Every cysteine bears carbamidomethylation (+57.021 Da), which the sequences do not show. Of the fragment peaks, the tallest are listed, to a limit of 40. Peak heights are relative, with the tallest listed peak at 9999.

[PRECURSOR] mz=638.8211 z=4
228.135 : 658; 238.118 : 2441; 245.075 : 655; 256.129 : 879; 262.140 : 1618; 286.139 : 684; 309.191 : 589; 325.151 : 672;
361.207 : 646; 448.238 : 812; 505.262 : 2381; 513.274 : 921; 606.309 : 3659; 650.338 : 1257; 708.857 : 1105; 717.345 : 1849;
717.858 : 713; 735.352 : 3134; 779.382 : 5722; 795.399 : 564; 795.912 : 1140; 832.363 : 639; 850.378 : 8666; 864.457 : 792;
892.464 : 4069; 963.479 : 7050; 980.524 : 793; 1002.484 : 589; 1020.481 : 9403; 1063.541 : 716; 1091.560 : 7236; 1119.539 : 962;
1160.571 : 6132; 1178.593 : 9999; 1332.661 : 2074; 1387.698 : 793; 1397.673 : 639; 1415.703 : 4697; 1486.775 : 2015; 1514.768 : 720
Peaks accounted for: 262.140 -> y2, 361.207 -> y3, 448.238 -> y4, 505.262 -> y5, 606.309 -> y6, 735.352 -> y7, 850.378 -> y8, 1020.481 -> y10, 1119.539 -> y11, 513.274 -> b4, 650.338 -> b5, 779.382 -> b6, 892.464 -> b7, 1091.560 -> b9, 1178.593 -> b10, 1332.661 -> b12, 795.399 -> b15++, 717.345 -> y7-H2O, 832.363 -> y8-H2O, 1002.484 -> y10-H2O, 1160.571 -> b10-H2O, 1415.703 -> b13-H2O, 1514.768 -> b14-H2O, 228.135 -> int. IN, 238.118 -> int. PGT-H2O, 245.075 -> int. DE, 256.129 -> int. PGT, 286.139 -> int. GLD
Putative peptide: RINEHEIAQSPGTVGLDETGSVDK (prob. 0.99)
PTMs: none
Monoisotopic mass: 2551.2514 Da
Precursor mass error: +1.5 ppm
Explained intensity: 83%
Bond coverage: 17 of 23
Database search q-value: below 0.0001
Taxon: Sordaria macrospora
Neutral mass: 2551.255 Da

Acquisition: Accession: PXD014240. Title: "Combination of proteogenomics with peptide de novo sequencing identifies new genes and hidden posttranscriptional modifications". Sample organism: Sordaria macrospora. Recorded for this sample: strain: R19027 (wild type); genotype: wild type; genome: PRJNA391581; material: mycelium; time: 7 days; medium: BMM liquid medium; method: trypsin digestion, pH 8. Digestion: trypsin.